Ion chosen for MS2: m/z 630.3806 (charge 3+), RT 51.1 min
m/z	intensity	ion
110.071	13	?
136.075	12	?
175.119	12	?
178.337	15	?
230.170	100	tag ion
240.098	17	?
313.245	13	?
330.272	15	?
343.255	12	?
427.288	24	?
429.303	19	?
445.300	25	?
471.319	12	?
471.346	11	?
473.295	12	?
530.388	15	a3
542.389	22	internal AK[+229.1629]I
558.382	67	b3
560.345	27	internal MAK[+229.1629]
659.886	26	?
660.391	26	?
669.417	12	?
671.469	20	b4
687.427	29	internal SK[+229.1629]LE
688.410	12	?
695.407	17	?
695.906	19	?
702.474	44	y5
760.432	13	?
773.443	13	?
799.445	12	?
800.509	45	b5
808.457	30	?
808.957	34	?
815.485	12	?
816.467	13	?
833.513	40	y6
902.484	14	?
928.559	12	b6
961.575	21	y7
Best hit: ISK[+229.1629]LEQQMAK[+229.1629]IAA
Estimated confidence: confident, 99%
Elemental formula: C78[13C]8H151N19[15N]2O23S; Monoisotopic mass: 1888.1221 Da; Explained intensity: 49%; Bond coverage: 6 of 12; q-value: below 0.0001; Species: Homo sapiens; Observed mass: 1888.120 Da; Stretches of unproven order: I1-K3, A9-A13

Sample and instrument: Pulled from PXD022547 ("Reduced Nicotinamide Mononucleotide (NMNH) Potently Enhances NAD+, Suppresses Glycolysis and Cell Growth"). Sample: Homo sapiens. Protein digestion was performed with trypsin. MS/MS on Orbitrap Fusion Lumos, fragmentation by HCD.